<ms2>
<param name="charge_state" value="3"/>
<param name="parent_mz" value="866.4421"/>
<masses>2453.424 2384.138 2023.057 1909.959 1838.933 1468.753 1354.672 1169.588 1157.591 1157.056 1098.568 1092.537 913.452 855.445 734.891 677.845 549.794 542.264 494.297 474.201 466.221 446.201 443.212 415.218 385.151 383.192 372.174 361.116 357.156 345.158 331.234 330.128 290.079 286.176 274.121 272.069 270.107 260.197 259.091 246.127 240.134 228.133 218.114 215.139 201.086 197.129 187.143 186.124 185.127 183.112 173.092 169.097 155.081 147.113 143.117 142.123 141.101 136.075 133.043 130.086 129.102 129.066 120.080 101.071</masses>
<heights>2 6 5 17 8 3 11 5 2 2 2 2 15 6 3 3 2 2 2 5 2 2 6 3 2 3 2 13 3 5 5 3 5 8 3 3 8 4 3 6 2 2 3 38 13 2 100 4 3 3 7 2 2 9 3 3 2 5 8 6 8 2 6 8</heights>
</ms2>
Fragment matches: 147.113 = y1, 260.197 = y2, 331.234 = y3, 494.297 = y4, 913.452 = y9, 1098.568 = y10, 549.794 = y10²⁺, 1354.672 = y13, 677.845 = y13²⁺, 855.445 = y16²⁺, 1838.933 = y17, 1909.959 = y18, 2023.057 = y19, 215.139 = b2, 286.176 = b3, 415.218 = b4, 1169.588 = b22²⁺, 129.102 = y1-H2O, 130.086 = y1-NH3, 197.129 = b2-H2O, 187.143 = a2, 173.092 = internal AE-CO, 185.127 = internal IA, 201.086 = internal AE, 228.133 = internal IN, 246.127 = internal C[Carbamidomethyl]L-CO, 259.091 = internal EE, 272.069 = internal EC[Carbamidomethyl]-H2O, 274.121 = internal C[Carbamidomethyl]L, 290.079 = internal EC[Carbamidomethyl], 330.128 = internal AEE, 345.158 = internal C[Carbamidomethyl]LA, 361.116 = internal AEC[Carbamidomethyl], 372.174 = internal EEL, 443.212 = internal LAEE, 474.201 = internal IAEC[Carbamidomethyl], 133.043 = C(cam) immonium, 136.075 = Y immonium
Interpretation: TIAEC[Carbamidomethyl]LAEELINAAK[Carbamidomethyl]GSSTSYAIK (75%)
Neutral mass: 2596.304 Da

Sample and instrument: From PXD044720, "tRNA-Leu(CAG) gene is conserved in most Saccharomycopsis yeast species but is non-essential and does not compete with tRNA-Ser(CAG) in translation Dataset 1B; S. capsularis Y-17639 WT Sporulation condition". Biological source: Saccharomycopsis capsularis. Cleavage enzyme: trypsin. The measurements were made on Q Exactive. The peak lists were processed by MaxQuant, which moves fragments of known charge to their 1+ m/z.